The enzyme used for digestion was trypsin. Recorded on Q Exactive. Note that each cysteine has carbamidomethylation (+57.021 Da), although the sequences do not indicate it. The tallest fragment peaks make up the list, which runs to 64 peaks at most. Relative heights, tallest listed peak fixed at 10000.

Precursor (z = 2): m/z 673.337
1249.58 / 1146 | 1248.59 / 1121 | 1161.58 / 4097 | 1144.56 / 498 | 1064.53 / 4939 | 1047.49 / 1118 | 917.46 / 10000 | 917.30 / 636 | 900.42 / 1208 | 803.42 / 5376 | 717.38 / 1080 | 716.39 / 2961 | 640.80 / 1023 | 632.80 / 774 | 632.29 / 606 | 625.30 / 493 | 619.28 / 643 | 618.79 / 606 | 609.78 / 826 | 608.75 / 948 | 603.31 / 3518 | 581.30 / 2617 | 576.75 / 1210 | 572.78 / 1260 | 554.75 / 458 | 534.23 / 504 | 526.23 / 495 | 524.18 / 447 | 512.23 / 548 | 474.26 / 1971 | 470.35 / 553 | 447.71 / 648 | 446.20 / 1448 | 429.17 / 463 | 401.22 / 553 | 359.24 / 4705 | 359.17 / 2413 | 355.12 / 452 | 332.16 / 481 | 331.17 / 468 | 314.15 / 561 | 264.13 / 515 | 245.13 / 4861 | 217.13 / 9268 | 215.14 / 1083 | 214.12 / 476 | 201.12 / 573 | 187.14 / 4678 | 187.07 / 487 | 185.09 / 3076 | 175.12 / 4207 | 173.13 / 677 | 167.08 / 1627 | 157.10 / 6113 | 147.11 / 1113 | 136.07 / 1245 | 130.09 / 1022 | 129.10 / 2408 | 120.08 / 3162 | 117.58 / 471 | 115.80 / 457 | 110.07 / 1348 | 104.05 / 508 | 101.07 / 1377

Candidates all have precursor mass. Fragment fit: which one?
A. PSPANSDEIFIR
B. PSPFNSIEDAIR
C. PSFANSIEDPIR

Option: B; peptide: PSPFNSIEDAIR.

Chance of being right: 0.99
Peak identities:
917.46,y8
217.13,int PF-CO
157.10,a2
803.42,y7
1064.53,y9
245.13,int PF
359.24,y3
175.12,y1
1161.58,y10
603.31,y5
120.08,immonium F
185.09,b2
716.39,y6
581.30,y10 2+
359.17,int PFN
474.26,y4
167.08,b2-H2O
572.78,y10-NH3 2+
173.13,int SI-CO
201.12,int SI
314.15,int SPF-H2O
264.13,b3-H2O
1144.56,y10-NH3
526.23,b5-NH3
187.07,int DA
332.16,int SPF